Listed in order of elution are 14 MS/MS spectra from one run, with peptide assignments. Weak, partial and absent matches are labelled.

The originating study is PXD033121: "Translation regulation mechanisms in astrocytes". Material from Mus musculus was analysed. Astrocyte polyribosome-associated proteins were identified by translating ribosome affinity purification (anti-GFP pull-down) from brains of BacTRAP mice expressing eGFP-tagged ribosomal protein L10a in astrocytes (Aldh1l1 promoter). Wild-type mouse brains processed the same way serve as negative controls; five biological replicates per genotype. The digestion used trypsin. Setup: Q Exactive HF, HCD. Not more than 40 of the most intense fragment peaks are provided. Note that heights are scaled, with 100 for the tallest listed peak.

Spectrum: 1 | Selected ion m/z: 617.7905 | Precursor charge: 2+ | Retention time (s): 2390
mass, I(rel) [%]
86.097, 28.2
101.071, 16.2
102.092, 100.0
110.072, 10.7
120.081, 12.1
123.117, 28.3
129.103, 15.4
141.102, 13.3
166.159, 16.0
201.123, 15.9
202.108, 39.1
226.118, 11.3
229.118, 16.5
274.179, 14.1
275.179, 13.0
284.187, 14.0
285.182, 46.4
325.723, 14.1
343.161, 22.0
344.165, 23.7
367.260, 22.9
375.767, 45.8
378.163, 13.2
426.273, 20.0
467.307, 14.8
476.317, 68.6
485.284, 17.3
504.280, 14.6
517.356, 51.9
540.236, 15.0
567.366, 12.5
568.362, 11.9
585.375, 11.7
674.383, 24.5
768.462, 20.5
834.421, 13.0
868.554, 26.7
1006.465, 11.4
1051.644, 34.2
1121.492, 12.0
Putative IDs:
1. LDD(+57.02)C(+57.02)GLTEVR, tentative
Interpreted peaks:
- 86.097: Imm-L/I
- 674.383: y6
- 229.118: b2
- 201.123: a2
- 504.280: y4
- 834.421: y7
- 1121.492: y9
- 1006.465: y8

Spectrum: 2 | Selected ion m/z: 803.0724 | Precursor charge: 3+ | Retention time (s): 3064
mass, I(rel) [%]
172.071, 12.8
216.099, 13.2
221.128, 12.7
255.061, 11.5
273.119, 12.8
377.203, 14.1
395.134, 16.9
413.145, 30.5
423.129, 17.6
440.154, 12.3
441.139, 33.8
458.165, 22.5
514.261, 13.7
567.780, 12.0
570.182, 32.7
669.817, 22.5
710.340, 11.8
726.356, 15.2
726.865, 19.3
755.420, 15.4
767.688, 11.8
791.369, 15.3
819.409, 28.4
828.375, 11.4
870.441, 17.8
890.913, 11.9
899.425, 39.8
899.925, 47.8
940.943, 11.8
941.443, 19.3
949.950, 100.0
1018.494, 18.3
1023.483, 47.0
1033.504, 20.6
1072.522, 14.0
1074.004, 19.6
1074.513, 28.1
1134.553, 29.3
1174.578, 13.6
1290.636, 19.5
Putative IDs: no peptide assigned

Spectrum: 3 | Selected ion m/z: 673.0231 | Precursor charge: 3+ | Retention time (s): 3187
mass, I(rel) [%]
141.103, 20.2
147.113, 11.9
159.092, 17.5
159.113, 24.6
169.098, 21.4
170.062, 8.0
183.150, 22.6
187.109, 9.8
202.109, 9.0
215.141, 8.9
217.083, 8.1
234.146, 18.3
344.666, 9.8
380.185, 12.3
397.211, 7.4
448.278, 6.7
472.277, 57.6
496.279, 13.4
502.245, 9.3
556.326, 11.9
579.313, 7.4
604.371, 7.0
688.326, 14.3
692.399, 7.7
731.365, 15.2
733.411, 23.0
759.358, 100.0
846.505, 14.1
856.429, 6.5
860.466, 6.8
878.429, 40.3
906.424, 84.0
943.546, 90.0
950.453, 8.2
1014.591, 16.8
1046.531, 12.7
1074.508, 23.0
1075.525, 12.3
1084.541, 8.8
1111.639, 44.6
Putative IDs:
1. C(+57.02)RVNSAAFPAPIEK(+27.99)TISK, good
Precursor error: +0.6 ppm
Order taken from the database: C1-A6, T15-I16
Interpreted peaks:
- 759.358: b7
- 943.546: y8
- 906.424: b8
- 472.277: y8^2
- 1111.639: y10
- 878.429: a8
- 1074.508: b10
- 733.411: y6
- 169.098: internal PA
- 141.103: internal PA-CO
- 234.146: y2
- 1014.591: y9
- 731.365: a7
- 688.326: b6
- 846.505: y7
- 496.279: internal PIEK(+27.99)
- 1046.531: a10
- 380.185: b7^2
- 556.326: y10^2
- 147.113: y1
- 344.666: b6^2
- 502.245: b9^2
- 215.141: internal TI
- 604.371: y5
- 448.278: y4

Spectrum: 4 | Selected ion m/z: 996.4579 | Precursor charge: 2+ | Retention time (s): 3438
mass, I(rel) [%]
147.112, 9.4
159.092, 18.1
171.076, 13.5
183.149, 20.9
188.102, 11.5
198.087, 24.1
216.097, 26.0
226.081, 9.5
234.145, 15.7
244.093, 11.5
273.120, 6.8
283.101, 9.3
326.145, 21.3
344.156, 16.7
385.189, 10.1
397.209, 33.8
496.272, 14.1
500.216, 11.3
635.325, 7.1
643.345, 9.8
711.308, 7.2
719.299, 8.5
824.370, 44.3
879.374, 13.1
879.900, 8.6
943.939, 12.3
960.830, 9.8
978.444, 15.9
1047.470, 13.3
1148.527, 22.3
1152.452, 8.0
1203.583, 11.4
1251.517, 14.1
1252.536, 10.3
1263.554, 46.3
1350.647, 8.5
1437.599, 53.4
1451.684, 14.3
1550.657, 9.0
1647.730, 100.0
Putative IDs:
1. NTQPIMNTNGS(+27.99)YFVYSK, fair
2. NTQPIMNT(+27.99)NGSYFVYSK, speculative
Interpreted peaks, assuming the first:
- 397.209: y3
- 216.097: b2
- 198.087: b2-H2O
- 326.145: b3-H2O
- 344.156: b3
- 234.145: y2
- 496.272: y4
- 188.102: a2
- 643.345: y5
- 147.112: y1
- 711.308: y12-NH3^2
- 273.120: internal TNG

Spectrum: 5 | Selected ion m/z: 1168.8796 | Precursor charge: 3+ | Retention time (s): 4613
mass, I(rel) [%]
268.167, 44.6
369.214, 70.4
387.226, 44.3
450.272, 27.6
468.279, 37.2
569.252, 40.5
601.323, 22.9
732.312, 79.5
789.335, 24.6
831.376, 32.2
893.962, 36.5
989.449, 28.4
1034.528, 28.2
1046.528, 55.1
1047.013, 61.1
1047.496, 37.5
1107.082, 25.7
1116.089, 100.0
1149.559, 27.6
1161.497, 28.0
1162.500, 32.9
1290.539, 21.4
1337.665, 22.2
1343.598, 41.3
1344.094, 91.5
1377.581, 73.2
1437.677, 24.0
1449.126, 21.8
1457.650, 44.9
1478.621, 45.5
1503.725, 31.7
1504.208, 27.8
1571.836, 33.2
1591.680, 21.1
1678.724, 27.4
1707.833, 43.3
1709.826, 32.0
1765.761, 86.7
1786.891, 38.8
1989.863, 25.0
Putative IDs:
1. ATLTADKSSSTAYMELRSLTSED(+57.02)SAVYYC(+57.02)AR, tentative
Interpreted peaks:
- 732.312: y5
- 1377.581: y11
- 369.214: b4-H2O
- 1478.621: y12
- 1457.650: y25-H2O^2
- 268.167: b3-H2O
- 387.226: b4
- 569.252: y4
- 1162.500: y9 M+1
- 831.376: y6
- 989.449: y8
- 1161.497: y9
- 1678.724: y14
- 1290.539: y10
- 1591.680: y13

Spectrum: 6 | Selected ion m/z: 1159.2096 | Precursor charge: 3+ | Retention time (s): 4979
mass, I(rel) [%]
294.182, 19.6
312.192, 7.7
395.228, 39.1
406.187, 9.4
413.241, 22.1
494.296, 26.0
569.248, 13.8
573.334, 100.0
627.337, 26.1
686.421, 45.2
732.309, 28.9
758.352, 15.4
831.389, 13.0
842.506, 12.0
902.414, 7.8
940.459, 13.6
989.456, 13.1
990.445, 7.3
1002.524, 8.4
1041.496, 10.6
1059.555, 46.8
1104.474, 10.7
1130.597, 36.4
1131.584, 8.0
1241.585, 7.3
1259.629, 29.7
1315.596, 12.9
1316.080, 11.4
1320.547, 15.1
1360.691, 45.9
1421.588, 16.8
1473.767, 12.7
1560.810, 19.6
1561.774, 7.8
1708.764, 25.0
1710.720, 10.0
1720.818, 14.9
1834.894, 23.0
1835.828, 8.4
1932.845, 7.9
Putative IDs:
1. ATLTVDKSSSTAYMELRSLTSEDSAVYYC(+57.02)AR, tentative
2. ATLTVDKASSTAYM(+15.99)ELRSLTSEDSAVYYC(+57.02)AR, speculative
3. ATLTVDKSSSATYMELRSLTSEDSAVYYC(+57.02)AR, speculative
Interpreted peaks, assuming the first:
- 732.309: y5
- 1421.588: y12
- 1320.547: y11
- 569.248: y4
- 989.456: y8
- 831.389: y6
- 1104.474: y9
- 406.187: y3
- 902.414: y7

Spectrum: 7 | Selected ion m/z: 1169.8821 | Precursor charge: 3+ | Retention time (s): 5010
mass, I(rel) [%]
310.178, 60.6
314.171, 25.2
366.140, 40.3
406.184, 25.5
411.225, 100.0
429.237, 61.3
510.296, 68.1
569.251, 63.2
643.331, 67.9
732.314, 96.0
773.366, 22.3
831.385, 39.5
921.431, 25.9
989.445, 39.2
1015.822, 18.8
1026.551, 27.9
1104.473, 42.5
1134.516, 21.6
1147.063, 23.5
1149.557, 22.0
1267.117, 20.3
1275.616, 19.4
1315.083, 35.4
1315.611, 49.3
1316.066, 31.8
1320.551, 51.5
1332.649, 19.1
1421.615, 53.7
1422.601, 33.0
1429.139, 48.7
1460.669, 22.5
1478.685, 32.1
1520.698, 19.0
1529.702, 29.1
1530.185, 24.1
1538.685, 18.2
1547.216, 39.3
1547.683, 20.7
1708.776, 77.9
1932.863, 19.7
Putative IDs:
1. (+42.01)-ATLTVDKSSSTAHM(+15.99)ELRSLTSEDSAVYYC(+57.02)AR, speculative
Interpreted peaks:
- 411.225: b4-H2O
- 732.314: y5
- 510.296: b5-H2O
- 643.331: b6
- 569.251: y4
- 429.237: b4
- 310.178: b3-H2O
- 1421.615: y12
- 1320.551: y11
- 1104.473: y9
- 831.385: y6
- 989.445: y8
- 406.184: y3

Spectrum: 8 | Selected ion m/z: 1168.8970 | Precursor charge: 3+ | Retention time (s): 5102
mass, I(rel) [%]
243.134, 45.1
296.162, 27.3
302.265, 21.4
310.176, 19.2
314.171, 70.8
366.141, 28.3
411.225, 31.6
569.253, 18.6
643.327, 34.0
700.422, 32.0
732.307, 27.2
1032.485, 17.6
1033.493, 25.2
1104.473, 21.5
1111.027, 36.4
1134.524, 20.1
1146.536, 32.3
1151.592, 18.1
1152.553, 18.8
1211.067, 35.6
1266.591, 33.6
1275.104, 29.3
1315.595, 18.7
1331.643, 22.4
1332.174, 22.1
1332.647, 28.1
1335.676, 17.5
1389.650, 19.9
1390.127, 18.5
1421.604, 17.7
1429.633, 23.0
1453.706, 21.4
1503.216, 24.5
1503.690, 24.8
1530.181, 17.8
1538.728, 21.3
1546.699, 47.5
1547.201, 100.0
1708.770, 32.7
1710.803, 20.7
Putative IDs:
1. AILTVDKSSSTAYM(+15.99)ELRSLTSEDSAVYYC(+57.02)AR as its M+1 isotope, tentative
Interpreted peaks:
- 732.307: y5
- 1503.690: y26^2
- 1104.473: y9
- 569.253: y4
- 1421.604: y12

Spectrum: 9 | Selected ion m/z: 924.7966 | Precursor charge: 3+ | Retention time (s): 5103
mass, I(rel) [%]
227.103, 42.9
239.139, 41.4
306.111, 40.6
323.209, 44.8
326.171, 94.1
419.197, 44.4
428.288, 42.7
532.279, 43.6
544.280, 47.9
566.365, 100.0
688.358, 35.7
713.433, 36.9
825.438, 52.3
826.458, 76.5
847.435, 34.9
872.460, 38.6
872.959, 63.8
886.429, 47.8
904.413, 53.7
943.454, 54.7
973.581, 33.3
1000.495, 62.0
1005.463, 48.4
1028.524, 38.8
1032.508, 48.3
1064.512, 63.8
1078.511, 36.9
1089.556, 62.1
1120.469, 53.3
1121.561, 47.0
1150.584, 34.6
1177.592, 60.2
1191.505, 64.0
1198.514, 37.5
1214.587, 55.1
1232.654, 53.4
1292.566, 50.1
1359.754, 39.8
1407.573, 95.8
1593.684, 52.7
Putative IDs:
1. ITGM(+15.99)LLEIDNSELLHM(+15.99)LESPESLR, tentative
Interpreted peaks:
- 1064.512: y18^2
- 1177.592: y20^2
- 1214.587: y10
- 943.454: y16^2
- 1032.508: y18-CH4SO^2
- 419.197: b4
- 532.279: b5
- 688.358: y6
- 1150.584: y10-CH4SO

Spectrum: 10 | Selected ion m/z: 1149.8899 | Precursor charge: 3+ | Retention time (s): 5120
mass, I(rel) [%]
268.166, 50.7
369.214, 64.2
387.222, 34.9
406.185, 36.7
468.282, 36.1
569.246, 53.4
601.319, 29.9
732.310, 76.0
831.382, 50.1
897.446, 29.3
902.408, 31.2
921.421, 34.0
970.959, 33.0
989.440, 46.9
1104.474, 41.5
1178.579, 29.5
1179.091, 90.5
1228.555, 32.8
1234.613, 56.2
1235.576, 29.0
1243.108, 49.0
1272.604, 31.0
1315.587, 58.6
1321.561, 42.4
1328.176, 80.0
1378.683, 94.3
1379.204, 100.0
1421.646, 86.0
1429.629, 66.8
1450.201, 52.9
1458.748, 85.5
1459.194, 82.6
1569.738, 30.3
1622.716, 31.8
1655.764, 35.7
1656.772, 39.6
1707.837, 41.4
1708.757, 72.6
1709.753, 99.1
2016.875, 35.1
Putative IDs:
1. ATLTVDKSSSTAYMQLKSLTSEDSAVYYC(+57.02)AR as its M+1 isotope, good
Order taken from the database: A1-T4, V5-D6, K7-S9, S10-E22, C29-R31
Interpreted peaks:
- 732.310: y5
- 369.214: b4-H2O
- 569.246: y4
- 268.166: b3-H2O
- 831.382: y6
- 989.440: y8
- 1104.474: y9
- 406.185: y3
- 468.282: b5-H2O
- 387.222: b4
- 902.408: y7
- 1272.604: y22^2
- 601.319: b6

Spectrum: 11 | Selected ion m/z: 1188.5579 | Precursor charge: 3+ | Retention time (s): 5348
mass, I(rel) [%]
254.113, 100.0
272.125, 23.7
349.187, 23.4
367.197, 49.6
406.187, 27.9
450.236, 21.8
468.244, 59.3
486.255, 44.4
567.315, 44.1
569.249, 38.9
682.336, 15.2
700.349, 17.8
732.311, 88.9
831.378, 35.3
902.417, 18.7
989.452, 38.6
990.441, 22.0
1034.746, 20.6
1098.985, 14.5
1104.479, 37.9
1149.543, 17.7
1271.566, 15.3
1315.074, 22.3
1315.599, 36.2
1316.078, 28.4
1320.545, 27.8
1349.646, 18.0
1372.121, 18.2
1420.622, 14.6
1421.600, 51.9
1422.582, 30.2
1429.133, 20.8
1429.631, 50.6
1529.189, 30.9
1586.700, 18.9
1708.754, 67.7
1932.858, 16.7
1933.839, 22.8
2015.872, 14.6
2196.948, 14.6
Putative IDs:
1. GKATLTVDTSSSTAYMQLSSLTSEDSAVYYC(+57.02)AR, fair
2. GKATLTADKSSSTAYMELSSLTSEDSAVYYC(+57.02)AR, speculative
Interpreted peaks, assuming the first:
- 732.311: y5
- 1708.754: y15
- 1421.600: y12
- 569.249: y4
- 989.452: y8
- 1104.479: y9
- 831.378: y6
- 406.187: y3
- 1320.545: y11
- 902.417: y7
- 1932.858: y17-NH3

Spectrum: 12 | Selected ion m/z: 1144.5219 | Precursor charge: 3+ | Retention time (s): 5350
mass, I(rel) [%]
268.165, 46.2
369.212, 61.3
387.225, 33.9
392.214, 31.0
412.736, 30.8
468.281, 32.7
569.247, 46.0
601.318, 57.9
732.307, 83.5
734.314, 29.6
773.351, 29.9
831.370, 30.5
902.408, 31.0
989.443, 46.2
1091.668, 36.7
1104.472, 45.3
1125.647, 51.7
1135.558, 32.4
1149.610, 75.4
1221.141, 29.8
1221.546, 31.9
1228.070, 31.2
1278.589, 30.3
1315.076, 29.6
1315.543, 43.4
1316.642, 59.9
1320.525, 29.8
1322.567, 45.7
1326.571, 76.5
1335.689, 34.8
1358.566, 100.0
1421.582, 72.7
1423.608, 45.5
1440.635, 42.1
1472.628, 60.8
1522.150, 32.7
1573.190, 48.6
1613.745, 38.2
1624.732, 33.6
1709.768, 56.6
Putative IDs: not identified

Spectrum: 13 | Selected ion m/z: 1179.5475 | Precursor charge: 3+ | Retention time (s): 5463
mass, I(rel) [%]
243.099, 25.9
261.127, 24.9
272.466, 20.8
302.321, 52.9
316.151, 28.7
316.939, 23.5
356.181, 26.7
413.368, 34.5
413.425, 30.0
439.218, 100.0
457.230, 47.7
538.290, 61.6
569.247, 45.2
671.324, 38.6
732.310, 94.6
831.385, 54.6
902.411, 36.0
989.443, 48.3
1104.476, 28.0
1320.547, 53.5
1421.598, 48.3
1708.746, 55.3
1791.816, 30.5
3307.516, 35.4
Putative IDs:
1. GKATLTADTSSSTAYMQLSSLTSEDSAVYYC(+57.02)AR as its M+1 isotope, fair
2. GKATLTANTSSSTAYMELSSLTSEDSAVYYC(+57.02)AR as its M+1 isotope, speculative
Interpreted peaks, assuming the first:
- 732.310: y5
- 1708.746: y15
- 831.385: y6
- 1320.547: y11
- 1421.598: y12
- 989.443: y8
- 569.247: y4
- 902.411: y7
- 1104.476: y9

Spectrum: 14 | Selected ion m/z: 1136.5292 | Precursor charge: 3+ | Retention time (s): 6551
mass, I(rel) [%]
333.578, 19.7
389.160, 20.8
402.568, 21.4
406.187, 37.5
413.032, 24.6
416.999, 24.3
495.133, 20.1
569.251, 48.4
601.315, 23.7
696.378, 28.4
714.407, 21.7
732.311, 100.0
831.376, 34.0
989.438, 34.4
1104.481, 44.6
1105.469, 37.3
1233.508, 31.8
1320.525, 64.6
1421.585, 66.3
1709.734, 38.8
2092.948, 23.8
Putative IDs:
1. ATLTVDTSSSTAYMELNSLTSEDSAVYYC(+57.02)AR as its M+1 isotope, good
2. ATLTVDTSSSTAYMELN(+0.98)SLTSEDSAVYYC(+57.02)AR, speculative
Order taken from the database: A1-D6, T7-L19, S24-A25, C29-R31
Interpreted peaks, assuming the first:
- 732.311: y5
- 1421.585: y12
- 1320.525: y11
- 569.251: y4
- 1104.481: y9
- 406.187: y3
- 989.438: y8
- 831.376: y6
- 1233.508: y10
- 601.315: b6
- 389.160: y3-NH3